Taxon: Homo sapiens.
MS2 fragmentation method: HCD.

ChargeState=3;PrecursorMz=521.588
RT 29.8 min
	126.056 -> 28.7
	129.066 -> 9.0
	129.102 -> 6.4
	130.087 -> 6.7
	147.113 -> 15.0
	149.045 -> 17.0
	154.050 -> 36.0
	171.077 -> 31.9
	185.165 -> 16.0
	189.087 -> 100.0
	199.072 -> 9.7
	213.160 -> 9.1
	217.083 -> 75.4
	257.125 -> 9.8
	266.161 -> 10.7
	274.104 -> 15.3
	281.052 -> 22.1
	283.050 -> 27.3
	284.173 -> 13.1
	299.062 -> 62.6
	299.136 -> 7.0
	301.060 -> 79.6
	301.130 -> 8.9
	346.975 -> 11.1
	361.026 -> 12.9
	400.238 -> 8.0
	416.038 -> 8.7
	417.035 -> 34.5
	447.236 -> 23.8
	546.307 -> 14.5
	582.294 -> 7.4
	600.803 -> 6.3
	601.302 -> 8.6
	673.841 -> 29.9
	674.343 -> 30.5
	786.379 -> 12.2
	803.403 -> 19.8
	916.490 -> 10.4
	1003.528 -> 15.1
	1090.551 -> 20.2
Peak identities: y1 +K (147.11); y2 +H (284.17); y3 +Y (447.24); y4 +V (546.31); y6 +QE (803.40); y7 +L (916.49); y8 +S (1003.53); y9 +S (1090.55); y12++ +GAQ (673.84); b2 +SE (217.08); b3 +G (274.10); y1-H2O (129.10); y1-NH3 (130.09); y2-H2O (266.16); y6-NH3 (786.38); y10-H2O++ (600.80); y10-NH3++ (601.30); b2-H2O (199.07); a2 (189.09); internal GA (129.07); internal GAQ (257.13); internal YH (301.13); y12++ isotope (674.34)
Potential peptides:
* SEGAQSSLQEVYHK | 0.99
Mods: none; Chemical formula: C66H103N19O25; Monoisotopic mass: 1561.7372 Da; Intensity explained: 53%; Protein's organism: Homo sapiens